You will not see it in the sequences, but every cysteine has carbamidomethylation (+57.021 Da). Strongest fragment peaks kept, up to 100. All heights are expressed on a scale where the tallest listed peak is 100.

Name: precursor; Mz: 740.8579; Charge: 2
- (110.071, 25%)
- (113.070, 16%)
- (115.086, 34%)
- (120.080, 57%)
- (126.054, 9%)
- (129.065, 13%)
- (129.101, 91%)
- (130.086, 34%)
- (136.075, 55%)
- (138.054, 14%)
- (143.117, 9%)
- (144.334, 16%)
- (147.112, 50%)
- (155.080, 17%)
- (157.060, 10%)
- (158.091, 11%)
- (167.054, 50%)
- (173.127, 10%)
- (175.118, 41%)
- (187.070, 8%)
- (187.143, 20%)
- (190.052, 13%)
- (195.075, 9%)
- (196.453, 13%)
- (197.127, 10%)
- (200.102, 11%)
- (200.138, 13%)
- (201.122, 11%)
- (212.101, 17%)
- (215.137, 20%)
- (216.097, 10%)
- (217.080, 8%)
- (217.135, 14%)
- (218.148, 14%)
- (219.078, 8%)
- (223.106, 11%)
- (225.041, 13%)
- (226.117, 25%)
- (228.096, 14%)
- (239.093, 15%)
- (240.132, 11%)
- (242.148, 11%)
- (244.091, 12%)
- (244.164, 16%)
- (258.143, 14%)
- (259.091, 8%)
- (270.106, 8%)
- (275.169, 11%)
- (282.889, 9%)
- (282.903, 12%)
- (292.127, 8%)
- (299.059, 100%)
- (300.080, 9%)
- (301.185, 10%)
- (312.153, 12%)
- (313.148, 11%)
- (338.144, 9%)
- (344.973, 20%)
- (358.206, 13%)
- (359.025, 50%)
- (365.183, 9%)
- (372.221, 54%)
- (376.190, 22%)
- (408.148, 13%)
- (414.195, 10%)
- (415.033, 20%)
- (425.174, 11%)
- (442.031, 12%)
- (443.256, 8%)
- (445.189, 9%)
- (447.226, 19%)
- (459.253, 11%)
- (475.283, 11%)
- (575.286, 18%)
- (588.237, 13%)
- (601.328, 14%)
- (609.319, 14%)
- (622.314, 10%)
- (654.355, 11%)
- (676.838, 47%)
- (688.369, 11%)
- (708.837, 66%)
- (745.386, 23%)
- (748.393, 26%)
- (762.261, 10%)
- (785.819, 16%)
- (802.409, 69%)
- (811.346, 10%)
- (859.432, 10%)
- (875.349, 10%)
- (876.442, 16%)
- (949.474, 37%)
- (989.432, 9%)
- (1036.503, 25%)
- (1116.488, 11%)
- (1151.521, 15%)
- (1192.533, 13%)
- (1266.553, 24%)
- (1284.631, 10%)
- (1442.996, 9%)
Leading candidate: LTDDSFGGLQASGGR
Reliability: 99%
Modified residues: none | Error: +4.0 ppm | Explained intensity: 24% | Bond coverage: 12 of 14 | Source protein: Nucleoporin 205 (NUP205, A0A671U7X7) | Protein's organism: Sparus aurata | Neutral mass: 1479.701 Da | Order not shown by the fragments: L1-T2
Fragment matches: y1 = 175.12; y4 = 376.19; y5 = 447.23; y6 = 575.29; y7 = 688.37; y8 = 745.39; y9 = 802.41; y10 = 949.47; y11 = 1036.50; y12 = 1151.52; y13 = 1266.55; b2 = 215.14; b4 = 445.19; b12 = 1192.53; y1-NH3 = 158.09; b2-H2O = 197.13; b3-H2O = 312.15; a2 = 187.14; int(ASG) = 216.10; int(SFG) = 292.13; immonium F = 120.08

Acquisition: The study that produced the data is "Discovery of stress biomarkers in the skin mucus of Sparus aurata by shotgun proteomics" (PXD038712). Taxon: Sparus aurata. Sample conditions: material: skin mucus; treatment: hypoxia. Digest: trypsin. Data were collected on Q Exactive.